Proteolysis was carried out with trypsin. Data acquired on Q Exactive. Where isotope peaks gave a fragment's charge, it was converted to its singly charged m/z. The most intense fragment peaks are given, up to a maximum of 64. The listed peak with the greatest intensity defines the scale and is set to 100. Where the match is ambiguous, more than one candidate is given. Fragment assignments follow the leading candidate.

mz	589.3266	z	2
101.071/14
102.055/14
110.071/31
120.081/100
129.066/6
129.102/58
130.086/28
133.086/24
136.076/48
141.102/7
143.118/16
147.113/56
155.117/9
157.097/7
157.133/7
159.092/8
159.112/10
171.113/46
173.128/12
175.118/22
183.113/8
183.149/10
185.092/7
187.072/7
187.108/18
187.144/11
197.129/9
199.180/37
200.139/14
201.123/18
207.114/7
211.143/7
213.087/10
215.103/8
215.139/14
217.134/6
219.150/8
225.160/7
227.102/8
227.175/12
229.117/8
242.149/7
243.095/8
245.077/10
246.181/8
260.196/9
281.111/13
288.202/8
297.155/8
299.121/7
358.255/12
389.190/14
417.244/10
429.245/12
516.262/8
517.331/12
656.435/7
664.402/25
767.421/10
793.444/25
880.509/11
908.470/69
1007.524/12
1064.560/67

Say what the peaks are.
| m/z | ion |
|---|---|
| 102.055 | imm(E) |
| 120.081 | imm(F) |
| 129.102 | y1-H2O |
| 130.086 | y1-NH3 |
| 143.118 | a2 |
| 147.113 | y1 |
| 157.097 | int GV |
| 171.113 | b2 |
| 173.128 | int SL-CO |
| 183.113 | int SL-H2O |
| 187.108 | int VD-CO |
| 201.123 | int SL |
| 215.103 | int VD |
| 245.077 | int DE |
| 246.181 | y2 |
| 517.331 | y5 |
| 664.402 | y6 |
| 793.444 | y7 |
| 908.470 | y8 |
| 1064.560 | y10 |

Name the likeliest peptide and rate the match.
IGVDEFASLVK
Confidence in the match: very high
Other contenders: -

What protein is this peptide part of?
Parvalbumin (pvalb3, Q7ZT36), residues 98 to 108.